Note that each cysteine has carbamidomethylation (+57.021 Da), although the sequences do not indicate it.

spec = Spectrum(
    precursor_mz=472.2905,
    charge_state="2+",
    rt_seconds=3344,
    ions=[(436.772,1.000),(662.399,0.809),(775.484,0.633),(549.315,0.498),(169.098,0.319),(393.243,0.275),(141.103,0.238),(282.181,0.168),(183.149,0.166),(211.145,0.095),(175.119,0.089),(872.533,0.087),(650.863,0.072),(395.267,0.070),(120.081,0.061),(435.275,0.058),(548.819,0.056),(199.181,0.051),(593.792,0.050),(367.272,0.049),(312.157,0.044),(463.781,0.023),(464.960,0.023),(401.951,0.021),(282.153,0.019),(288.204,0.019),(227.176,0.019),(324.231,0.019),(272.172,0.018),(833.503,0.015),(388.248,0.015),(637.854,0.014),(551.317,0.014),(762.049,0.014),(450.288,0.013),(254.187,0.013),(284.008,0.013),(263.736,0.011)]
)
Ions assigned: imm F (120.081), a2 (141.103), b2 (169.098), y1 (175.119), internal PI-CO (183.149), internal IL-CO (199.181), internal PI (211.145), internal IL (227.176), a3 (254.187), b3 (282.181), y2 (288.204), internal PIL (324.231), a4 (367.272), y6^2 (388.248), b4 (395.267), y3 (435.275), y7^2 (436.772), prec-NH3^2 (463.781), y4 (549.315), y5 (662.399), y6 (775.484), y7 (872.533)
Match: APILNFLR
How sure: 99%
Competing matches: nothing close
Modifications: none
Elemental formula: C45H74N12O10
Calculated mass: 942.5651 Da
Precursor mass error: +1.4 ppm
Intensity explained: 87%
Precursor neutral mass: 942.566 Da
Stretches of unproven order: none

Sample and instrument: Sample species: Homo sapiens. The fragments were produced by HCD.